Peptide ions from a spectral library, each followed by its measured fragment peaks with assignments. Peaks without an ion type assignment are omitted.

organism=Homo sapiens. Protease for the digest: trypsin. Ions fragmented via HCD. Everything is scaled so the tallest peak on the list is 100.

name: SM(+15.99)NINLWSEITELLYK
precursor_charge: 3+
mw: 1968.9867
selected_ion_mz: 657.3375
moz: [102.055, 129.102, 130.087, 136.076, 147.113, 159.092, 171.077, 197.128, 199.072, 200.139, 203.102, 215.139, 217.082, 228.133, 231.098, 235.074, 243.134, 285.118, 310.177, 326.171, 342.177, 344.182, 349.118, 423.259, 434.209, 457.266, 462.201, 536.345, 559.218, 576.244, 689.328, 766.426, 875.402, 879.516]
int: [10, 17, 9, 12, 18, 100, 6, 9, 3, 14, 3, 10, 6, 5, 16, 14, 5, 3, 18, 10, 4, 23, 14, 4, 3, 3, 12, 13, 3, 3, 18, 6, 3, 5]
assignment: ["E immonium", "y1-18", "y1-17", "Y immonium", "y1", "W immonium", "b2-64", "int. IT-18", "int. SE-18", "int. NI-28", "int. TE-28", "int. IT", "int. SE", "int. NI", "int. TE", "b2", "int. EI", "b3-64", "y2", "int. EIT-18", "int. NIN", "int. EIT", "b3", "y3", "a4", "int. ITEL", "b4", "y4", "b5-17", "b5", "b6", "y6", "b7", "y7"]
Chance of being right: 99%

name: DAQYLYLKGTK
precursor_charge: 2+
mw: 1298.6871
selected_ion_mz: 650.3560
moz: [129.103, 130.087, 136.077, 147.114, 159.077, 187.073, 200.104, 242.188, 248.162, 249.162, 264.135, 277.156, 287.173, 292.132, 297.122, 298.104, 305.184, 315.132, 355.218, 363.169, 390.241, 405.214, 411.758, 415.269, 433.279, 440.221, 450.200, 462.276, 478.196, 493.291, 528.354, 546.365, 548.317, 548.813, 553.307, 557.323, 584.327, 591.280, 592.838, 641.345, 641.846, 691.421, 709.428, 754.343, 804.503, 822.514, 967.560, 985.578, 1052.555, 1096.610, 1113.635]
int: [31, 8, 28, 15, 73, 66, 11, 12, 6, 14, 11, 26, 10, 7, 12, 2, 50, 87, 2, 6, 4, 3, 3, 13, 42, 18, 8, 3, 36, 9, 3, 42, 55, 87, 7, 12, 4, 13, 14, 8, 15, 8, 95, 6, 6, 91, 6, 100, 2, 13, 12]
assignment: ["y1-18", "y1-17", "Y immonium", "y1", "a2", "b2", "int. AQ", "int. LK", "y2", "int. YL-28", "int. QY-28", "int. YL", "y3-18", "int. QY", "b3-18", "b3-17", "y3", "b3", "y6^2", "int. AQY", "int. LYL", "int. QYL", "y7^2", "y4-18", "y4", "int. YLY", "a4", "int. YLKG", "b4", "y8^2", "y5-18", "y5", "y9-18^2", "y9-17^2", "int. YLYL", "y9^2", "y10-17^2", "b5", "y10^2", "precursor-18^2", "precursor-17^2", "y6-18", "y6", "b6", "y7-18", "y7", "y8-18", "y8", "b9", "y9-17", "y9"]
Chance of being right: 99%

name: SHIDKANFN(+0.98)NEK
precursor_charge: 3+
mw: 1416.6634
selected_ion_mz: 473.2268
moz: [102.055, 110.071, 120.080, 129.102, 130.086, 147.112, 197.103, 223.153, 225.097, 244.129, 251.150, 258.144, 276.155, 317.668, 326.673, 338.181, 390.197, 444.216, 453.210, 467.221, 467.554, 483.235, 505.224, 514.744, 540.752, 581.306, 588.288, 588.781, 597.291, 766.332, 837.367]
int: [8, 15, 15, 63, 21, 30, 23, 7, 100, 8, 25, 11, 12, 11, 8, 12, 13, 44, 11, 9, 11, 9, 25, 10, 16, 5, 7, 7, 33, 21, 22]
assignment: ["E immonium", "H immonium", "F immonium", "y1-18", "y1-17", "y1", "a2", "int. HI-28", "b2", "int. DK", "int. HI", "y2-18", "y2", "b6-18^2", "b6^2", "b3", "y3", "y11^3", "b4", "precursor-18^3", "precursor-17^3", "y8^2", "y4", "b9^2", "y9^2", "b5", "y10-18^2", "y10-17^2", "y10^2", "y6", "y7"]
Chance of being right: 95%

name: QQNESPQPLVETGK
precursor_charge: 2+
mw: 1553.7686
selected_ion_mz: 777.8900
moz: [129.103, 130.087, 147.113, 183.150, 185.093, 204.134, 211.144, 226.082, 226.118, 240.097, 244.092, 305.180, 310.213, 331.124, 353.155, 354.140, 416.211, 434.225, 439.258, 533.297, 743.429, 968.538]
int: [37, 11, 31, 12, 12, 13, 15, 12, 41, 42, 13, 35, 8, 14, 11, 17, 12, 33, 11, 17, 100, 40]
assignment: ["y1-18", "y1-17", "y1", "int. PL-28", "int. SP", "y2", "int. PL", "int. NE-18", "int. PQ", "b2-17", "int. NE", "y3", "int. PLV", "int. NES", "b3-18", "b3-17", "y4-18", "y4", "int. PLVE", "y5", "y7", "y9"]
Chance of being right: 99%

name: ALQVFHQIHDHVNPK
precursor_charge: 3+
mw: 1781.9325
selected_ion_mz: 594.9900
moz: [129.102, 130.087, 147.113, 157.134, 185.129, 226.155, 244.165, 313.186, 341.182, 358.208, 559.325, 577.300, 709.367, 846.426, 959.511, 1070.540]
int: [100, 15, 28, 30, 13, 13, 27, 11, 9, 13, 4, 10, 4, 12, 9, 6]
assignment: ["y1-18", "y1-17", "y1", "a2", "b2", "y2-18", "y2", "b3", "y3-17", "y3", "b5", "y5-17", "y6", "y7", "y8", "y9-17"]
Chance of being right: 90%